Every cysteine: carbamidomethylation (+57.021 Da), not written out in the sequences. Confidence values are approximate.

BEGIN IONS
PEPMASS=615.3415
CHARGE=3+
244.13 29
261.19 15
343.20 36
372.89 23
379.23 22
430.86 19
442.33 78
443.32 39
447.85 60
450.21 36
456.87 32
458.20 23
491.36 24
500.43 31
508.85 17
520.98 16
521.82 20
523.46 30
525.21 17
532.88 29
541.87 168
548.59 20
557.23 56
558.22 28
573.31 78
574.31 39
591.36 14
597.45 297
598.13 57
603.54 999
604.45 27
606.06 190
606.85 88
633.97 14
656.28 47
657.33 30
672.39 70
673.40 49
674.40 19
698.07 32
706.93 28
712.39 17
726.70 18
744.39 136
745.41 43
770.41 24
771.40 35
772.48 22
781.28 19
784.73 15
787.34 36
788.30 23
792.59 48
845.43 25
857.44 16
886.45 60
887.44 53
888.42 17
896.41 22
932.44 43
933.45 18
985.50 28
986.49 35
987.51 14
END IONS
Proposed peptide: QATLGAGLSLSTPTTAINK [high, 90%]
Modified residues: none
Formula: C79H138N22O28
Error: -1.3 ppm
Intensity explained: 13%
Backbone bonds with an ion: 4 of 18
Precursor neutral mass: 1843.003 Da
Residues the ladder does not order: Q1-S9, P13-K19
Ion assignments:
244.13,y2-NH3
523.46,y10++
541.87,b12-H2O++
744.39,y7
745.41,y7 iso1
845.43,y8
932.44,y9
933.45,y9 iso1

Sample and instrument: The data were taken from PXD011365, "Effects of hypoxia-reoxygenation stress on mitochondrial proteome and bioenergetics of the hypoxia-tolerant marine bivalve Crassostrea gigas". Sample source (organism): Magallana gigas. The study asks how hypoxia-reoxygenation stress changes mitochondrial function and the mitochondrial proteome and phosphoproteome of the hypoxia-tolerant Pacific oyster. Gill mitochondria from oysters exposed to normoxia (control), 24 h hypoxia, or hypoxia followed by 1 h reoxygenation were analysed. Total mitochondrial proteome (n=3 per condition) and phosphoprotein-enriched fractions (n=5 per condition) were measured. The sample: material: gill mitochondria; extract: phosphoprotein-enriched mitochondrial proteins. enzyme=trypsin. Fragment tolerance: 0.5 m/z.